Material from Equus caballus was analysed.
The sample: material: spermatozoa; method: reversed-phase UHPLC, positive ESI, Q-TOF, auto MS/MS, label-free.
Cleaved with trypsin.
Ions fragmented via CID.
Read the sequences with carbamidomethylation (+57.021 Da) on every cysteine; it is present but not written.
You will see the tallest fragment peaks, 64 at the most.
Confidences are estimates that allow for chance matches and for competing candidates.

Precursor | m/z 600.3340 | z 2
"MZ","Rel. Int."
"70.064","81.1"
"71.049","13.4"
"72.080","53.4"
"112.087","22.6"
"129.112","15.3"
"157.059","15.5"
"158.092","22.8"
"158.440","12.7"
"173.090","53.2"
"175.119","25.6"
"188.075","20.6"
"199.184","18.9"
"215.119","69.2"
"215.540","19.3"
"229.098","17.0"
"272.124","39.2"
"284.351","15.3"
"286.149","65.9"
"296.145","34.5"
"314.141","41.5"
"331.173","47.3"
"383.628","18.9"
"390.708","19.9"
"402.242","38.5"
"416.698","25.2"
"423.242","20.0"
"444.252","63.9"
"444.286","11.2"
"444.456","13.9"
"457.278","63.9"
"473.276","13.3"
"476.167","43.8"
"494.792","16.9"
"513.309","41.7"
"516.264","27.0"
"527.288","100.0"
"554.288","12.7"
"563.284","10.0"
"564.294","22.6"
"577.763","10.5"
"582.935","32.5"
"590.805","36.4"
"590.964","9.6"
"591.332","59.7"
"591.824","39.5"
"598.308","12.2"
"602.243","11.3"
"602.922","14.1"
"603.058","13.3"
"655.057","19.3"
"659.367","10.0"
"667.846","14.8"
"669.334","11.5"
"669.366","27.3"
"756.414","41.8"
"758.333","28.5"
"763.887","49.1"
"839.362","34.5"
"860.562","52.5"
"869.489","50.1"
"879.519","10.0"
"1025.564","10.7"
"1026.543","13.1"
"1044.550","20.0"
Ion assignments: {"imm(P)": 70.06, "imm(V)": 72.08, "imm(R-NH3)": 112.09, "b2-H2O": 157.06, "y1-NH3": 158.09, "y1": 175.12, "y3-NH3": 286.15, "b3-NH3": 314.14, "b3": 331.17, "b7-H2O++": 390.71, "y4": 402.24, "b4": 444.25, "y5": 473.28, "y9++": 513.31, "prec-H2O++": 591.33, "prec-NH3++": 591.82, "y6": 659.37, "y7": 756.41, "y8": 869.49, "b10": 1025.56}
Rank 1: SSRLPWAVAGR - 99%
Modified residues: none; Chemical formula: C53H86N18O14; Intensity explained: 40%; Bond coverage: 7 of 10; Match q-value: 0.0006; Protein: Saccharopine dehydrogenase-like oxidoreductase (SCCPDH, F6VHF2); Taxon: Equus caballus; Observed mass: 1198.653 Da; Order taken from the database: V8-G10